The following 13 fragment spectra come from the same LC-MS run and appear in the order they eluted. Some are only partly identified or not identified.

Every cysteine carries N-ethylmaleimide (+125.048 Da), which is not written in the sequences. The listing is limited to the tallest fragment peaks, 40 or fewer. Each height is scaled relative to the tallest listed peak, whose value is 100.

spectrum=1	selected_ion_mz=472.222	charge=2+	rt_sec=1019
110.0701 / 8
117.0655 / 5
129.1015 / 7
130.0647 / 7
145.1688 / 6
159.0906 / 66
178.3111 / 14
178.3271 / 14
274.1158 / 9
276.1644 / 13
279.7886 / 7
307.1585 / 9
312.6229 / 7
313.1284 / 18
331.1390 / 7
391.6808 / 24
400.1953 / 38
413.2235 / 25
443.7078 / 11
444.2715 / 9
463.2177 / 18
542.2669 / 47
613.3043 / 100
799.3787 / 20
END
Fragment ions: 110.07 = immonium H, 117.07 = a2, 159.09 = immonium W, 274.12 = int. SW, 276.16 = y2, 307.16 = y5++, 313.13 = b3-H2O, 331.14 = b3, 391.68 = y6-NH3++, 400.20 = y6++, 413.22 = y3, 443.71 = y7++, 463.22 = prec-H2O++, 542.27 = y4, 613.30 = y5, 799.38 = y6
Assignment: GSWAEHTR (99%)
Matched intensity: 85% | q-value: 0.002 | Residues whose order the peaks leave open: T7-R8

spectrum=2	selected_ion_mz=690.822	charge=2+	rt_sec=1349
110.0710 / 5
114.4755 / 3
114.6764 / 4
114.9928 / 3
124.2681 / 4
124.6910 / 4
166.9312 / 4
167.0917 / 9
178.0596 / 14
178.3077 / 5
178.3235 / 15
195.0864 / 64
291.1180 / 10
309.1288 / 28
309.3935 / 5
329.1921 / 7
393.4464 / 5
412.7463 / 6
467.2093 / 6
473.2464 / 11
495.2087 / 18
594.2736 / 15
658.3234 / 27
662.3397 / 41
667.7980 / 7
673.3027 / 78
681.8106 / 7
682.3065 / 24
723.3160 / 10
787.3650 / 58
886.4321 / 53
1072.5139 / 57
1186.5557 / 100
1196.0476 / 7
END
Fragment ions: 110.07 = immonium H, 167.09 = a2, 195.09 = b2, 291.12 = b3-H2O, 309.13 = b3, 329.19 = y3, 467.21 = a4, 473.25 = y5, 495.21 = b4, 594.27 = b5, 658.32 = y7, 681.81 = prec-H2O++, 682.31 = prec-NH3++, 723.32 = b6, 787.37 = y8, 886.43 = y9, 1072.51 = y10, 1186.56 = y11
Assignment: GHNWVEGQGSGPR (99%)
Matched intensity: 71% | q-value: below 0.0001 | Residues whose order the peaks leave open: G1-H2, G7-Q8, G9-S10, G11-R13

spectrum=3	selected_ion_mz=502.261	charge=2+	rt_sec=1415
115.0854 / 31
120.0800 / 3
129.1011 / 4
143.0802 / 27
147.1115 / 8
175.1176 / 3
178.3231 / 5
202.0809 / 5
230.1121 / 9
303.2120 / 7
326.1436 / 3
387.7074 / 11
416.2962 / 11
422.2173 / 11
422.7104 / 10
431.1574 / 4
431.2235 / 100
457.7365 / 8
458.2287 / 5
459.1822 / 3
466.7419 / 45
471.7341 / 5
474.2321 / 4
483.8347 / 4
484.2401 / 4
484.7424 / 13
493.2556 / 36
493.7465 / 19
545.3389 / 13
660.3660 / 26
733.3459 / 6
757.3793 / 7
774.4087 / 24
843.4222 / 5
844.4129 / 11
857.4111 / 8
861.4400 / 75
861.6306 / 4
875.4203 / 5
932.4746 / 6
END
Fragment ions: 115.09 = a2, 129.10 = y1-H2O, 143.08 = b2, 147.11 = y1, 202.08 = int. SN, 230.11 = b3, 303.21 = y2, 326.14 = b4-H2O, 387.71 = y6++, 416.30 = y3, 422.22 = y7-H2O++, 422.71 = y7-NH3++, 431.22 = y7++, 457.74 = y8-H2O++, 458.23 = y8-NH3++, 459.18 = b5, 466.74 = y8++, 493.26 = prec-H2O++, 493.75 = prec-NH3++, 545.34 = y4, 660.37 = y5, 757.38 = y6-NH3, 774.41 = y6, 843.42 = y7-H2O, 844.41 = y7-NH3, 857.41 = b8, 861.44 = y7, 932.47 = y8
Assignment: AASNDEIRK (99%)
Matched intensity: 90% | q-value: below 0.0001 | Residues whose order the peaks leave open: none

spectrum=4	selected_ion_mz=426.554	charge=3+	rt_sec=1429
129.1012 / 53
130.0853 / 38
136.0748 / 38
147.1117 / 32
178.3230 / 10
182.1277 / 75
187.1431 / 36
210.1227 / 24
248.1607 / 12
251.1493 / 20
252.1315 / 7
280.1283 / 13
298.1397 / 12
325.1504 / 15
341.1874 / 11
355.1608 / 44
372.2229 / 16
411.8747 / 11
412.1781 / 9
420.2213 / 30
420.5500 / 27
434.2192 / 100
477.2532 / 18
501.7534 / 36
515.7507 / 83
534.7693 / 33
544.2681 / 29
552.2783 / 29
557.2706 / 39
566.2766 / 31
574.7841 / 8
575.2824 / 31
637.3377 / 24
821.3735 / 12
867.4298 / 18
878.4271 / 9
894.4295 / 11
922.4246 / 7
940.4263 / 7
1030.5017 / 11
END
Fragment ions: 129.10 = y1-H2O, 130.09 = y1-NH3, 136.07 = immonium Y, 147.11 = y1, 210.12 = b2-H2O, 248.16 = y2, 280.13 = int. D[Dehydrated]SL-H2O, 298.14 = int. D[Dehydrated]SL, 325.15 = b3, 341.19 = b6++, 412.18 = b4, 420.55 = prec-H2O+++, 434.22 = b8++, 477.25 = y8++, 515.75 = b9++, 557.27 = b10-H2O++, 566.28 = b10++, 867.43 = b8, 1030.50 = b9
Assignment: QVD[Dehydrated]SLRGEYTK (55%)

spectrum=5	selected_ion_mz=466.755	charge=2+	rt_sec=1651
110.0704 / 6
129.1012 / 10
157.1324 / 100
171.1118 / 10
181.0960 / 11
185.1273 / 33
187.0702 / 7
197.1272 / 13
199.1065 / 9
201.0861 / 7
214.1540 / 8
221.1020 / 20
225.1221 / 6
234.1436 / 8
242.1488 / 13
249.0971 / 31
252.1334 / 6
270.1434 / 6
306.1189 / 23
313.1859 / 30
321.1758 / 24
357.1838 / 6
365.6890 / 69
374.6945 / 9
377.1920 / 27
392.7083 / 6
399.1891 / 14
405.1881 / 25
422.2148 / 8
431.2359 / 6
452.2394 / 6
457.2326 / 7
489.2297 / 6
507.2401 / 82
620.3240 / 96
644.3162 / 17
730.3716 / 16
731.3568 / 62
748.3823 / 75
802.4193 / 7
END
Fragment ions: 129.10 = y1-H2O, 157.13 = a2, 171.11 = int. IG, 185.13 = b2, 187.07 = int. GE, 214.15 = int. LQ-CO, 234.14 = y2, 242.15 = int. LQ, 313.19 = b3, 321.18 = y3, 365.69 = y7-H2O++, 374.69 = y7++, 431.24 = y8++, 489.23 = y5-H2O, 507.24 = y5, 620.32 = y6, 730.37 = y7-H2O, 731.36 = y7-NH3, 748.38 = y7
Assignment: ALQIGESSK (50%); else ALQLGESSK (50%)
These differ only by I and L, which have the same mass.

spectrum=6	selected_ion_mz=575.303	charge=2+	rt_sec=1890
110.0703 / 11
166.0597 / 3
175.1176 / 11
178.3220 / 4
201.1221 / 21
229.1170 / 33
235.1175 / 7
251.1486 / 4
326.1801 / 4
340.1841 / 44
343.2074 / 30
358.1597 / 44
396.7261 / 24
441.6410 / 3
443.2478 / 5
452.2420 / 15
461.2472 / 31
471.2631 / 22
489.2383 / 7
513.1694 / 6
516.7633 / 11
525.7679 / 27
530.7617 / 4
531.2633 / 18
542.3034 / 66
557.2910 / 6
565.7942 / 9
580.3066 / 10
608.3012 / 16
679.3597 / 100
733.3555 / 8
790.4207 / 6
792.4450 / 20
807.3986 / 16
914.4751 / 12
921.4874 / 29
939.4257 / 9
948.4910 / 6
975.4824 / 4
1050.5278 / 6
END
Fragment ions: 110.07 = immonium H, 175.12 = y1, 201.12 = a2, 229.12 = b2, 251.15 = int. IH, 326.18 = y3-NH3, 340.18 = y6++, 343.21 = y3, 358.16 = b3, 396.73 = y7++, 452.24 = y8-H2O++, 461.25 = y8++, 471.26 = y4, 516.76 = y9-H2O++, 525.77 = y9++, 542.30 = y5, 580.31 = a5, 608.30 = b5, 679.36 = y6, 792.45 = y7, 807.40 = b7, 921.49 = y8, 975.48 = b9, 1050.53 = y9
Assignment: VEEIHAQPAR (99%)
Matched intensity: 84% | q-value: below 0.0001 | Residues whose order the peaks leave open: P8-A9

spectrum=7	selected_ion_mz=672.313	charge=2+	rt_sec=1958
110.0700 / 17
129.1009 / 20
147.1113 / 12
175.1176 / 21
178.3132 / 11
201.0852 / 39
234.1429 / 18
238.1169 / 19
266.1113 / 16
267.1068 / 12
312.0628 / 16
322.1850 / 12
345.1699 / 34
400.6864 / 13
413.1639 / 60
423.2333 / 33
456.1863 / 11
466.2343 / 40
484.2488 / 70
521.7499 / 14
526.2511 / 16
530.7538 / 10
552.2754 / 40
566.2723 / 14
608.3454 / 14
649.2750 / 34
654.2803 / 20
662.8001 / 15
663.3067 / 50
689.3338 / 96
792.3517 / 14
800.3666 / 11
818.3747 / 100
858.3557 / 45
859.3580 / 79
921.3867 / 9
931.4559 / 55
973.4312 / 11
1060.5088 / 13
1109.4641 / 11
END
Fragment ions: 110.07 = immonium H, 175.12 = y1, 201.09 = int. AE, 266.11 = b3-H2O, 267.11 = int. EH, 322.19 = y2, 345.17 = y5++, 400.69 = y6-H2O++, 413.16 = b4, 423.23 = y3, 466.23 = y7++, 521.75 = y8-H2O++, 526.25 = b5, 530.75 = y8++, 552.28 = y4, 566.27 = y9++, 663.31 = prec-H2O++, 689.33 = y5, 792.35 = b7, 800.37 = y6-H2O, 818.37 = y6, 921.39 = b8, 931.46 = y7, 1060.51 = y8
Assignment: [Glu->pyro-Glu]-ETAELEHETFR (75%)

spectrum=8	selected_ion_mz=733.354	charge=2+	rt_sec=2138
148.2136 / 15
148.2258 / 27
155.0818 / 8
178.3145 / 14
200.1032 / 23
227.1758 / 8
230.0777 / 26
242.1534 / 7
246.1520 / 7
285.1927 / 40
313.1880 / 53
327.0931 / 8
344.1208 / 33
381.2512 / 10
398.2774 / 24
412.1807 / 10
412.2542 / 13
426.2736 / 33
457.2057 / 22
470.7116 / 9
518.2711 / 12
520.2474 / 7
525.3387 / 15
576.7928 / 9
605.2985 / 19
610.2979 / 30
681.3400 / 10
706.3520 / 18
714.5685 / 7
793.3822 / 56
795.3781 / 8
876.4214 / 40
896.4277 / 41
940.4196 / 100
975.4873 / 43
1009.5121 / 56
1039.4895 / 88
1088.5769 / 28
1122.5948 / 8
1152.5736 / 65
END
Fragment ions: 230.08 = b2, 327.09 = b3-NH3, 344.12 = b3, 457.21 = b4, 610.30 = y5, 681.34 = y6, 795.38 = y7, 896.43 = y8, 1009.51 = y9, 1122.59 = y10
Assignment: DNNIITNAPHTQQ (99%)
Matched intensity: 23% | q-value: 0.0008 | Residues whose order the peaks leave open: D1-N2, P9-Q13

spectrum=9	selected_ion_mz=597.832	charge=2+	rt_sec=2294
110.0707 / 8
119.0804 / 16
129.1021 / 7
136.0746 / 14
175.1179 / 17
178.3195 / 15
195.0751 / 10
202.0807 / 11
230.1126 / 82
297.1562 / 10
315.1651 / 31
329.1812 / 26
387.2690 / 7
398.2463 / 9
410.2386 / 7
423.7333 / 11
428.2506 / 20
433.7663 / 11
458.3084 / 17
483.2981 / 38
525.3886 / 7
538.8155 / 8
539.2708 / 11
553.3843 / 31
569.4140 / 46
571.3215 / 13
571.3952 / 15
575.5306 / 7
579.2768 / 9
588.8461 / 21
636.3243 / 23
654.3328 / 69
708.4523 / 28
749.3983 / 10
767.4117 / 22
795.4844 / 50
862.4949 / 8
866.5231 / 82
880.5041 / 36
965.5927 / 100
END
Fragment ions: 110.07 = immonium H, 175.12 = y1, 202.08 = b2, 230.11 = int. TAG, 297.16 = b3-H2O, 315.17 = b3, 410.24 = b4-H2O, 428.25 = b4, 539.27 = y5-H2O, 636.32 = y6-H2O, 654.33 = y6, 749.40 = y7-H2O, 767.41 = y7, 862.49 = y8-H2O, 880.50 = y8
Assignment: NSILLPH[Oxidation]TAGR (70%)

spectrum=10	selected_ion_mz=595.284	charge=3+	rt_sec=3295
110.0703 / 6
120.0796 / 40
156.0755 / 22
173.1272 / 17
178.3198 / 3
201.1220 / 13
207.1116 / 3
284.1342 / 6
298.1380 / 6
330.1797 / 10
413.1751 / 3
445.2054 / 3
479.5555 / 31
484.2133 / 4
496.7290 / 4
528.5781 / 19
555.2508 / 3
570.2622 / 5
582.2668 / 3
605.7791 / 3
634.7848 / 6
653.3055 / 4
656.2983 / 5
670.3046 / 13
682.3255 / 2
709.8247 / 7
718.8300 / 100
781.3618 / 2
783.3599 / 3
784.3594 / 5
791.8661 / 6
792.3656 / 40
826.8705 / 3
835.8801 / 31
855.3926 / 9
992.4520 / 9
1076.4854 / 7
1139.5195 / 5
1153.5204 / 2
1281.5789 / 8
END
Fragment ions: 110.07 = immonium H, 120.08 = immonium F, 156.08 = y1, 173.13 = a2, 201.12 = b2, 284.13 = y3, 298.14 = int. PAE, 330.18 = b3-H2O, 413.18 = y4, 445.21 = int. FPAE, 479.56 = y14+++, 484.21 = y5, 496.73 = y10++, 528.58 = y15+++, 555.25 = y6, 570.26 = y11++, 582.27 = int. PAEFH, 634.78 = y12++, 653.31 = int. PAEFHA, 656.30 = y7, 670.30 = y13++, 709.82 = y14-H2O++, 718.83 = y14++, 783.36 = y15-H2O++, 784.36 = y8, 792.37 = y15++, 826.87 = y16-H2O++, 835.88 = y16++, 855.39 = y9, 992.45 = y10, 1139.52 = y11
Assignment: ISFPAEFHAQTAAEGAH (99%)
Matched intensity: 92% | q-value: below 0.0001 | Residues whose order the peaks leave open: G15-A16

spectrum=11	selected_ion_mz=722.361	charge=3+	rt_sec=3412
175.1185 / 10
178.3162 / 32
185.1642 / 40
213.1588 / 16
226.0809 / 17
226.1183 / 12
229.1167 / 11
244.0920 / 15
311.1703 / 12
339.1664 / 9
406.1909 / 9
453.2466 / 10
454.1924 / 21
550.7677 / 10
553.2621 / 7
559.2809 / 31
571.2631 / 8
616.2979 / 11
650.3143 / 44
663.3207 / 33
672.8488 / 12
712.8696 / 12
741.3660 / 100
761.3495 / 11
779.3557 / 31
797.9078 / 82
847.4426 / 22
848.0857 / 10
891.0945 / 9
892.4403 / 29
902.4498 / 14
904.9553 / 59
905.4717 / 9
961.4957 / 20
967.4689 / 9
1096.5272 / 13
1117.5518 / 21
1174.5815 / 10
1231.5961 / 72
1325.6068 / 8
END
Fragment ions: 175.12 = y1, 185.16 = int. VI-CO, 213.16 = int. VI, 226.08 = b2-H2O, 229.12 = int. ID, 244.09 = b2, 339.17 = b3-H2O, 454.19 = b4-H2O, 553.26 = b5-H2O, 663.32 = y12++, 797.91 = y15++, 847.44 = y16++, 902.45 = y8, 904.96 = y17++, 961.50 = y18++, 1096.53 = y10
Assignment: ENIDVIGVTQGHGFEGVTHR (90%)
Matched intensity: 43% | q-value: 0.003 | Residues whose order the peaks leave open: E1-N2, I6-V8, T9-Q10, G11-H12, G13-H19

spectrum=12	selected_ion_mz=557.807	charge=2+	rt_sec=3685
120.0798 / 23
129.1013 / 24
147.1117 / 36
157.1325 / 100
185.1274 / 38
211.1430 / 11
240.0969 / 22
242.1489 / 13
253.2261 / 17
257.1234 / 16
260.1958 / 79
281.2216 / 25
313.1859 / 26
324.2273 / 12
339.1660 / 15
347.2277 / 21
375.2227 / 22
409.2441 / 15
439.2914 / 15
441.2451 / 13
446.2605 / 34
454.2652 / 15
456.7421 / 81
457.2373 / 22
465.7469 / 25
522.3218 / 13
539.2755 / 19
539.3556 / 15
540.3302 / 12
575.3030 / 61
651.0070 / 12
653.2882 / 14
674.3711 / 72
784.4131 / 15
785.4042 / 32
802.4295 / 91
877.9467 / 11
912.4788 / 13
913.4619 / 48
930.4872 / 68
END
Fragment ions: 129.10 = y1-H2O, 147.11 = y1, 157.13 = a2, 185.13 = b2, 242.15 = int. LQ, 257.12 = int. QQ, 260.20 = y2, 313.19 = b3, 375.22 = y3, 441.25 = b4, 446.26 = y4, 456.74 = y8-H2O++, 457.24 = y8-NH3++, 465.75 = y8++, 575.30 = y5, 674.37 = y6, 784.41 = y7-H2O, 785.40 = y7-NH3, 802.43 = y7, 912.48 = y8-H2O, 913.46 = y8-NH3, 930.49 = y8
Assignment: ALQQVEADLK (99%)
Matched intensity: 76% | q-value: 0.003 | Residues whose order the peaks leave open: A1-L2

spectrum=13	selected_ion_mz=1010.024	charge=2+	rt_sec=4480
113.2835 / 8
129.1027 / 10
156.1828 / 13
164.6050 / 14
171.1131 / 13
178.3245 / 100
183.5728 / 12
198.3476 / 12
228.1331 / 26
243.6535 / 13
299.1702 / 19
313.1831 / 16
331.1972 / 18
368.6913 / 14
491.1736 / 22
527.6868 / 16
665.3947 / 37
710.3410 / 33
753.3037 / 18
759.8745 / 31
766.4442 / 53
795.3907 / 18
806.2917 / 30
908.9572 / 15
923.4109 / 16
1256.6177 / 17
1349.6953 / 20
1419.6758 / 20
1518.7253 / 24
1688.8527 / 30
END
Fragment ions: 171.11 = a2, 299.17 = int. AVQ, 331.20 = y3, 491.17 = int. PDYD, 665.39 = int. PTKPQI, 710.34 = b12++, 753.30 = int. PDYDYV, 759.87 = b13++, 766.44 = b7, 795.39 = b14++, 908.96 = b16++, 1256.62 = b11, 1419.68 = b12, 1688.85 = b15
Assignment: TPTKPQIPDYDYVAVQLA (90%)
Matched intensity: 50% | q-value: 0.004 | Residues whose order the peaks leave open: T1-I7, P8-D11, L17-A18

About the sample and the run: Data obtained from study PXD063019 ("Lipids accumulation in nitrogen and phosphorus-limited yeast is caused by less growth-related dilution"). The study's record names Yarrowia lipolytica and Rhodotorula toruloides. Sample conditions: strain: IFO0880; material: cells; method: label-free data-dependent acquisition, Orbitrap Fusion Lumos. The digest was prepared with trypsin. Acquired with HCD fragmentation.